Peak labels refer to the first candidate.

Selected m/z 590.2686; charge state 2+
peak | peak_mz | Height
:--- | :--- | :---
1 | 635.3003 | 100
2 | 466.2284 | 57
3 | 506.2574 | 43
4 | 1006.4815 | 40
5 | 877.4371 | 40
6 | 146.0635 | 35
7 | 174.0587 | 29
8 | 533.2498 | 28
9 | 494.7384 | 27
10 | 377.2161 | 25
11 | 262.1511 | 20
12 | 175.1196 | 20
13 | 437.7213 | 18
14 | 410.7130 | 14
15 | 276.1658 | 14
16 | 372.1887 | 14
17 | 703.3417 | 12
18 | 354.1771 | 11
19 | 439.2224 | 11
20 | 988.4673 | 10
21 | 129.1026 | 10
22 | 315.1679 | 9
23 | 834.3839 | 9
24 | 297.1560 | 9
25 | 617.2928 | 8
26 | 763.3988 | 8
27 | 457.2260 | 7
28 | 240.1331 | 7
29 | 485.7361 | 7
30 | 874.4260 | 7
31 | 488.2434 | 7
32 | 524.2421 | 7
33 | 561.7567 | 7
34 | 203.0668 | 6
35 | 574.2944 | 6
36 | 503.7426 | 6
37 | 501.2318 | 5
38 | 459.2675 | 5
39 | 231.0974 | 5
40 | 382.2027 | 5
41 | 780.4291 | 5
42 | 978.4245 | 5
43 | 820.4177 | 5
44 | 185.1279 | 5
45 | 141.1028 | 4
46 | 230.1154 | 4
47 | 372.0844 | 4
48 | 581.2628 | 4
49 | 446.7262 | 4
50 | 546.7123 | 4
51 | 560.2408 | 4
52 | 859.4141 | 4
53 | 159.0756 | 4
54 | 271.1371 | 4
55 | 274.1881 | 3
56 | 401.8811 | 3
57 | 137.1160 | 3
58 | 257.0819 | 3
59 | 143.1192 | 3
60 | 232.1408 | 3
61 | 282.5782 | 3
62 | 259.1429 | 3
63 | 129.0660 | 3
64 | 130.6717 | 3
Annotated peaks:
146.0635	a_1
174.0587	b_1
175.1196	y_1
231.0974	ET internal
259.1429	y_2-NH3
276.1658	y_2
354.1771	EK[GG]-H2O internal
372.1887	EK[GG] internal
377.2161	y_3
439.2224	y_6^2+
488.2434	y_4-H2O
494.7384	y_7-H2O^2+
501.2318	EK[GG]E internal
503.7426	y_7^2+
506.2574	y_4
581.2628	precursor-H2O^2+
617.2928	y_5-H2O
635.3003	y_5
877.4371	y_6
988.4673	y_7-H2O
1006.4815	y_7
Sequence: [Acetyl]-MEK[GG]EETTR
Posterior probability: 99%
Could also be: none found
Modifications: acetylation on the N-terminus and a diglycine remnant of ubiquitin on K3
Chemical formula: C46H78N14O20S
Theoretical neutral mass: 1178.5238 Da
Mass error: -0.9 ppm
Bond coverage: 7 of 7
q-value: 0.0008
Protein: Neuroblast differentiation-associated protein AHNAK (AHNAK, Q09666)
Taxon: Homo sapiens
Observed mass: 1178.523 Da
Order not shown by the fragments: none

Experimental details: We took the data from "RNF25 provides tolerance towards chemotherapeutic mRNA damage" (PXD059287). The sample under study is from Homo sapiens. Proteins were proteolysed with trypsin. These are HCD spectra acquired on Q Exactive Plus.